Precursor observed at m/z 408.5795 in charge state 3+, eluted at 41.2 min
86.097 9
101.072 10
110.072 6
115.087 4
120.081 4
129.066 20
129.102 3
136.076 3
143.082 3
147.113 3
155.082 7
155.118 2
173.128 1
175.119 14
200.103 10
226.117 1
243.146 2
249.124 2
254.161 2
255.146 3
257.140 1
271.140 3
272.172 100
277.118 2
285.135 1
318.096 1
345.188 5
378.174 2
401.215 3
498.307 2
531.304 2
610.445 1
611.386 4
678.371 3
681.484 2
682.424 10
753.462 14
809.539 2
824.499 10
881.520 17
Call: AGAAAILIRDPR - probable
PTMs: none
Calculated monoisotopic mass: 1222.7146 Da
Share of listed intensity explained: 61%
Bond coverage: 5 of 11
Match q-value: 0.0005
Protein match: Iron-sulfur cluster assembly factor IBA57, mitochondrial (IBA57, Q5T440)
Protein positions: 179-190
Taxon: Homo sapiens
Neutral mass: 1222.717 Da
Residues whose order the peaks leave open: A1-G2, A5-D10
Ion assignments:
y1+ +R: 175.119
y2+ +P: 272.172
b2+ +AG: 129.066
b3+ +A: 200.103
b4+ +A: 271.140
y2-H2O+: 254.161
y2-NH3+: 255.146
a2+: 101.072
a4+: 243.146
internal AA-CO: 115.087
internal AA: 143.082
internal LIRD: 498.307
Imm-L/I: 86.097

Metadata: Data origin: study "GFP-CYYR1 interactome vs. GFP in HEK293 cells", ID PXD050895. Sample organism: Homo sapiens. GFP-Trap pull-down from transfected HEK293 lysates, on-bead trypsin/LysC digestion, C18 StageTip desalting; nanoLC (50 cm C18, 91 min gradient) on Q Exactive HF-X, data-dependent top-20 HCD, label-free quantification. Recorded for this sample: strain: HEK293; material: cell lysate; extract: GFP-Trap affinity pull-down. The digesting enzyme was trypsin. Fragment spectra were generated by HCD and measured on Q Exactive HF-X.